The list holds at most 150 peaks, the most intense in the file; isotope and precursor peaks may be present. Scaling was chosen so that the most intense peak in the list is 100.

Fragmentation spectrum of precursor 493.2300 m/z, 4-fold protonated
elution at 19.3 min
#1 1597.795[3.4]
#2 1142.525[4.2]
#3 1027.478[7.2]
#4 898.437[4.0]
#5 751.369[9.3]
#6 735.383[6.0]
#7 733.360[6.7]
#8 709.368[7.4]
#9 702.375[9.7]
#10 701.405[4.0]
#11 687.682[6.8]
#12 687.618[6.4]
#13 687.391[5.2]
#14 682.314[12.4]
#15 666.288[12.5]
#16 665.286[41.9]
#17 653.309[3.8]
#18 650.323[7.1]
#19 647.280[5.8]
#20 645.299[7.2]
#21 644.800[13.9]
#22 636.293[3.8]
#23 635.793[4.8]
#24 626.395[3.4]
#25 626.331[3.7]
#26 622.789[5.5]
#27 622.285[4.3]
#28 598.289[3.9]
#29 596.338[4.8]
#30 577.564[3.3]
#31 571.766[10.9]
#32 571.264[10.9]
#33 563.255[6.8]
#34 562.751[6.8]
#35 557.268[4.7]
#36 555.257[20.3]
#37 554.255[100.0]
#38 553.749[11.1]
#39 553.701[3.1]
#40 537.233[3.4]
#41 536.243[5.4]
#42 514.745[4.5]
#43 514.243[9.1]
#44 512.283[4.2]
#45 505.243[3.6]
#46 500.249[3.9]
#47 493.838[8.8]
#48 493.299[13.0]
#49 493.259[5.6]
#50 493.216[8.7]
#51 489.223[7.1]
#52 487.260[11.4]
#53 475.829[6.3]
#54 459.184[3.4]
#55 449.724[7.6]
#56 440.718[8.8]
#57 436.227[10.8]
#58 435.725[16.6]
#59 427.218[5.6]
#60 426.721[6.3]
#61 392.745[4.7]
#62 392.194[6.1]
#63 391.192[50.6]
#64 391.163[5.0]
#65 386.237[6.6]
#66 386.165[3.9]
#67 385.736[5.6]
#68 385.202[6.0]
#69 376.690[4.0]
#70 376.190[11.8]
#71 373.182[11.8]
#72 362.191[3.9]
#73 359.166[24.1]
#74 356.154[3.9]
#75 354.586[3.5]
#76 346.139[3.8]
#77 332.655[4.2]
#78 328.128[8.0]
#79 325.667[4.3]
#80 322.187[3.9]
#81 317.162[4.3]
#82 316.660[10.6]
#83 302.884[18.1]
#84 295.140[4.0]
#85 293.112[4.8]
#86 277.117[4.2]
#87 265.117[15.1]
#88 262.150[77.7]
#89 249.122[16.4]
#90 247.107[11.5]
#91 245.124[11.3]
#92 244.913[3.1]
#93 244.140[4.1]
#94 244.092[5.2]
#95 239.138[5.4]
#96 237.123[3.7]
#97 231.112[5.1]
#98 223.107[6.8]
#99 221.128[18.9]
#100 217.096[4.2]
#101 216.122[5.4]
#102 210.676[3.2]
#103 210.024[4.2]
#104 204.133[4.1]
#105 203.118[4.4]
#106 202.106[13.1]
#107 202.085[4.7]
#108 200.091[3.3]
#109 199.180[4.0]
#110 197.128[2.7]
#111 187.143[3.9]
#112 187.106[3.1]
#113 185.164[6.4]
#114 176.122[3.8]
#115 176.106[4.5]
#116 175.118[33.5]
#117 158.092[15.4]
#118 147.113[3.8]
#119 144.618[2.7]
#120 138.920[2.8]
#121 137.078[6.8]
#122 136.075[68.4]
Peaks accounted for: 175.118: y1 +R, 262.150: y2 +S, 391.192: y3 +E, 554.255: y4 +Y, 682.314: y5 +Q, 244.140: b2 +RS, 359.166: b3 +D, 487.260: b4 +K, 650.323: b5 +Y, 325.667: b5^2, 751.369: b6 +T, 376.190: b6^2, 898.437: b7 +F, 449.724: b7^2, 1027.478: b8 +E, 514.243: b8^2, 571.264: b9^2 +N, 644.800: b10^2 +F, 158.092: y1-17, 245.124: y2-17, 373.182: y3-18, 536.243: y4-18, 537.233: y4-17, 665.286: y5-17, 332.655: y5-18^2, 316.660: b5-18^2, 733.360: b6-18, 440.718: b7-18^2, 505.243: b8-18^2, 562.751: b9-17^2, 635.793: b10-18^2, 221.128: TF-28 internal, 231.112: TF-18 internal, 237.123: YT-28 internal, 244.092: EN internal, 247.107: YT-18 internal, 249.122: TF internal, 265.117: YT internal, 277.117: FE internal, 293.112: YE internal, 391.163: FEN internal, 136.075: imm(Y), 137.078: imm(Y)+i, 176.122: y1+i, 317.162: b5-18^2+i, 376.690: b6^2+i, 392.194: y3+i, 514.745: b8^2+i, 555.257: y4+i, 563.255: b9-17^2+i, 571.766: b9^2+i, 636.293: b10-18^2+i, 645.299: b10^2+i, 666.288: y5-17+i
Top hit: RSDKYTFENFQYESR - 99%
Monoisotopic mass: 1968.8966 Da | Bond coverage: 13 of 14 | Stretches of unproven order: R1-S2

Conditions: The analysed material came from Mus musculus. The sample: genotype: wild type; treatment: anti-DBT antibody pull-down. The proteins had been digested by trypsin. The measurements used Q Exactive as the mass spectrometer and HCD for fragmentation.